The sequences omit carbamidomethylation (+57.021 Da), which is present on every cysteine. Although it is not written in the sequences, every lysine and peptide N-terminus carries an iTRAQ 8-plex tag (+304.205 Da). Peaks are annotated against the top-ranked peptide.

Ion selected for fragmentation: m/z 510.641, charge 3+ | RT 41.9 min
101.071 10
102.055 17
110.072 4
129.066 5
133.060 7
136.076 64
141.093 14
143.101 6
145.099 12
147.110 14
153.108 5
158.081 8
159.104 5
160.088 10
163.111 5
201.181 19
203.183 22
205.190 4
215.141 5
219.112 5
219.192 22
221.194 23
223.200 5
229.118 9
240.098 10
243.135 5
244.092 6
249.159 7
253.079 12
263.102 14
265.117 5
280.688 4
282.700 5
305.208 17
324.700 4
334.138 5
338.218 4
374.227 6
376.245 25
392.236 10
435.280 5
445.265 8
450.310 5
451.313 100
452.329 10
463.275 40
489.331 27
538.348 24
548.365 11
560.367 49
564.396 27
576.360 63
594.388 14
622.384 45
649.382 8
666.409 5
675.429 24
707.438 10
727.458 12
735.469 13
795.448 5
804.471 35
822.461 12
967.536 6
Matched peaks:
  451.313 y1 +K
  538.348 y2 +S
  666.409 y3 +Q
  795.448 y4 +E
  622.384 b3 +FGI
  735.469 b4 +I
  649.382 y3-NH3
  324.700 y3-H2O^2
  594.388 a3
  101.071 Q immonium
  102.055 E immonium
Putative peptide: FGIIEQSK [90%] or AVFLESQK [10%]
The evidence is split between these peptides.
Mods: only the fixed ones | Calculated mass: 1528.9075 Da | Matched intensity: 25% | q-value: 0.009 | Order taken from the database: F1-I3

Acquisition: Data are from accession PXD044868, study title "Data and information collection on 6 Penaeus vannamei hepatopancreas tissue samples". Organism of origin: Penaeus vannamei. Conditions of this sample: material: hepatopancreas; treatment: white spot syndrome virus infection; time: 12 h post infection. The enzyme used for digestion was trypsin. The instrument in this experiment was Q Exactive HF.